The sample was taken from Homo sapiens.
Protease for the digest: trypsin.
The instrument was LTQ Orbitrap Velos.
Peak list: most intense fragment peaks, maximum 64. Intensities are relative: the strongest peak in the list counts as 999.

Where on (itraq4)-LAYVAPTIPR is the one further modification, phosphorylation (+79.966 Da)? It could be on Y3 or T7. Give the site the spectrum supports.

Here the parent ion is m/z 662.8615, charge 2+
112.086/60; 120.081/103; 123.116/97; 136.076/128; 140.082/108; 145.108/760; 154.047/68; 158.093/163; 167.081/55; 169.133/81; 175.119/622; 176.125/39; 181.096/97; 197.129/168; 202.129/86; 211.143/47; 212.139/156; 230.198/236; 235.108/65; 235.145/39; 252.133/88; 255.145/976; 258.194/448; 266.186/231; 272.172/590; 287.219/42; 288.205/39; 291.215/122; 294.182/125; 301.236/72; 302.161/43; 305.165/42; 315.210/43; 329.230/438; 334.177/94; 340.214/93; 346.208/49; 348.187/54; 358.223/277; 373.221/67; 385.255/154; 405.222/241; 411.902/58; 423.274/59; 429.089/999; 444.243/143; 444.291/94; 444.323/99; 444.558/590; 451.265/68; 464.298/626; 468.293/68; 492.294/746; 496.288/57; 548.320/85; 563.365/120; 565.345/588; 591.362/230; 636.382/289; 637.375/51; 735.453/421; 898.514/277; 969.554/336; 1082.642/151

Placement on T7 fits b3 at 492.294 and b4 at 591.362; placement on Y3 does not. The modification is on T7: (itraq4)-LAYVAPT(ph)IPR.

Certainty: almost certain
Marked peaks:
112.09 → imm(R-NH3)
136.08 → imm(Y)
145.11 → tag ion
158.09 → y1-NH3
175.12 → y1
176.13 → y1 13C
211.14 → IP internal
230.20 → a1
235.11 → AY internal
255.15 → y2-NH3
258.19 → b1
272.17 → y2
301.24 → a2
329.23 → b2
334.18 → AYV internal
385.26 → y3
464.30 → a3
468.29 → y4-H3PO4
492.29 → b3
563.37 → a4
565.35 → y5-H3PO4
591.36 → b4
636.38 → y6-H3PO4
637.38 → y6-H3PO4 13C
735.45 → y7-H3PO4
898.51 → y8-H3PO4
969.55 → y9-H3PO4